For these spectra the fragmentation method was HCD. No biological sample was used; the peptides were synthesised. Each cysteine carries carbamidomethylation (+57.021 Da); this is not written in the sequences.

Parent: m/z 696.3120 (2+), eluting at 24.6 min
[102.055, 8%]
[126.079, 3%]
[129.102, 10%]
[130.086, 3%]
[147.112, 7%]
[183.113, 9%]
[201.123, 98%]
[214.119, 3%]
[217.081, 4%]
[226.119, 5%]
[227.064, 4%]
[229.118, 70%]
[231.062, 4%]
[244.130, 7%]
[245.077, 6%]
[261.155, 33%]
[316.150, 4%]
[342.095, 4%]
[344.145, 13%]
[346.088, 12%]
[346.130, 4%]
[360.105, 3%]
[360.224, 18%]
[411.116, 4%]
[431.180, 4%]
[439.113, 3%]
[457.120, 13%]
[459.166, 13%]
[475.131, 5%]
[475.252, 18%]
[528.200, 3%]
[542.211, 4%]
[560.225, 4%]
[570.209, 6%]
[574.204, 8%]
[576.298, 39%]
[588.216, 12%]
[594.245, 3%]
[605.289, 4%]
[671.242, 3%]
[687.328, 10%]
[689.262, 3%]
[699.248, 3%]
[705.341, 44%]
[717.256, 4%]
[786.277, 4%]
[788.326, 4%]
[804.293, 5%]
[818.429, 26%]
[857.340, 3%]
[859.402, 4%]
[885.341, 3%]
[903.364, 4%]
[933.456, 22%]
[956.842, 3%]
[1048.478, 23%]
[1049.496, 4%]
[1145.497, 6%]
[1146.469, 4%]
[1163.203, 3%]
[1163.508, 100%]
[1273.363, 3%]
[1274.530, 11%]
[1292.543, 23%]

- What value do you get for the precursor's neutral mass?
  M = (m/z − 1.00728) × 2 = 1390.609 Da.

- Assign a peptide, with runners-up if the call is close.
  VEDDDLETDVNK
Estimated probability: 0.99

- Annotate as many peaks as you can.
  y1+ at 147.112, y2+ at 261.155, y3+ at 360.224, y4+ at 475.252, y5+ at 576.298, y6+ at 705.341, y7+ at 818.429, y8+ at 933.456, y9+ at 1048.478, y10+ at 1163.508, y11+ at 1292.543, b2+ at 229.118, b3+ at 344.145, b4+ at 459.166, b5+ at 574.204, y1-H2O+ at 129.102, y1-NH3+ at 130.086, y2-NH3+ at 244.130, y6-H2O+ at 687.328, y10-H2O+ at 1145.497, y10-NH3+ at 1146.469, y11-H2O+ at 1274.530, a2+ at 201.123, a3+ at 316.150, a4+ at 431.180, internal VN at 214.119, internal TD at 217.081, internal ED-H2O at 227.064, internal DD at 231.062, internal ED at 245.077, internal EDD-H2O at 342.095, internal DDD at 346.088, internal EDD at 360.105, internal EDDD at 475.131, immonium E at 102.055

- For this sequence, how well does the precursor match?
  Calculated m/z 696.3123 implies an error of -0.4 ppm.

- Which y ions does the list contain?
  y1, y2, y3, y4, y5, y6, y7, y8, y9, y10 and y11.